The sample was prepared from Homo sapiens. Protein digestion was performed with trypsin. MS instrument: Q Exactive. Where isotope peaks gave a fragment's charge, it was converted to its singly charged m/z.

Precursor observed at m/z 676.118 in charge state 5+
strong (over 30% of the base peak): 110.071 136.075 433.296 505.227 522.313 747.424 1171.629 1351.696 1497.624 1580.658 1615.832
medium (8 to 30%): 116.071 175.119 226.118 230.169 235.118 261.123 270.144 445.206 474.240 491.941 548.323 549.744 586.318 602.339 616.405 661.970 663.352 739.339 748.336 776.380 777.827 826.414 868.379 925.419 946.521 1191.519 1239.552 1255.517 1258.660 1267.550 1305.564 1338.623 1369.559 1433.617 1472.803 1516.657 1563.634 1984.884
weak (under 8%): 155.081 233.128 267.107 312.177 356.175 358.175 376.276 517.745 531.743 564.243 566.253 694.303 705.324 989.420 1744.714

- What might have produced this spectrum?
  (tmt)-EDSSGM(ox)HHENQTYPPYSPQAQPQPIHR 99%

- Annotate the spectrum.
    110.07 imm H
  136.08 imm Y
  175.12 y1
  226.12 internal PQ
  230.17 tag ion
  233.13 internal YP-28
  261.12 internal YP
  267.11 internal HE
  312.18 y2
  358.18 internal YPP
  445.21 internal PPYS
  474.24 b2
  522.31 y4
  586.32 y10^2
  705.32 b5
  747.42 y6
  925.42 b7-64
  946.52 y8
  989.42 b7
  1171.63 y10
  1191.52 b9-64
  1255.52 b9
  1258.66 y11
  1305.56 b10-64
  1369.56 b10
  1433.62 b11-64
  1497.62 b11
  1580.66 b12-18
  1615.83 y14
  1744.71 b13-17

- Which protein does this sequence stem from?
  Tight junction protein 1 (TJP1, Q07157), residues 883 to 909.

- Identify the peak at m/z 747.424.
  The peak at m/z 747.424 comes from y6, that is, the last 6 residues (PQPIHR), charge 1+.

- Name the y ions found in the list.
  y1, y2, y4, y6, y8, y10, y11 and y14.